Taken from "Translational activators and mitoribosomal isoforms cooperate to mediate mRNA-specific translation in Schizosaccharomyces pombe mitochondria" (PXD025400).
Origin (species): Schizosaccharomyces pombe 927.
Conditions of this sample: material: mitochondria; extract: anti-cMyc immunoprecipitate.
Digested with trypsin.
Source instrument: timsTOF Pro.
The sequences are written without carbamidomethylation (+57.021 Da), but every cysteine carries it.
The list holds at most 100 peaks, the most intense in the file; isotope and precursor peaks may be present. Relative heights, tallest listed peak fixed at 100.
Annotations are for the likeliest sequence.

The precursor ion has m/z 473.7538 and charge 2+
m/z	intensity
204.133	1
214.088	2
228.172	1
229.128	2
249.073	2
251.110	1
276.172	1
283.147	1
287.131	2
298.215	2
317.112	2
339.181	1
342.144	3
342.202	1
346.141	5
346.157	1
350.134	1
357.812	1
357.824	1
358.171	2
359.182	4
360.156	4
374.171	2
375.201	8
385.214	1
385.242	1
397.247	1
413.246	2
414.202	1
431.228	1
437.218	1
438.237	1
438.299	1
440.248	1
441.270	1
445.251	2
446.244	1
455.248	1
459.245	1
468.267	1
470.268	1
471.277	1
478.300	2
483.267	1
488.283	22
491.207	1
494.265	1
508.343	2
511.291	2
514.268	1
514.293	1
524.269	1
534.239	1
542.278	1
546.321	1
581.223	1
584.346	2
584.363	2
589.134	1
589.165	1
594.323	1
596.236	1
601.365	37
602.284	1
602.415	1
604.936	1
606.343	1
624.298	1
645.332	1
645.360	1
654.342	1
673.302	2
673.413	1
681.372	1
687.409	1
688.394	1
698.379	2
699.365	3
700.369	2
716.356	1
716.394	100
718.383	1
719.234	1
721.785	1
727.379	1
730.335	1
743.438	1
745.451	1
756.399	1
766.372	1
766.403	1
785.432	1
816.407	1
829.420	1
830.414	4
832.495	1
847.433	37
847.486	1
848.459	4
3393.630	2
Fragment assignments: 342.202: internal DLL | 346.141: b3 | 358.171: y3-NH3 | 360.156: internal MDL | 375.201: y3 | 470.268: y4-H2O | 488.283: y4 | 601.365: y5 | 698.379: y6-H2O | 699.365: y6-NH3 | 700.369: y6-NH3 13C | 716.394: y6 | 829.420: y7-H2O | 830.414: y7-NH3 | 847.433: y7
Peptide: VMDLLAER
Confidence in the match: 99%
Mods: none
Backbone bonds with an ion: 5 of 7
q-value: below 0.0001
Protein: Dynamin-like GTPase msp1, mitochondrial (msp1, P87320)
Location: 598-605
Taxon: Schizosaccharomyces pombe
Measured neutral mass: 945.493 Da
Order not shown by the fragments: A6-R8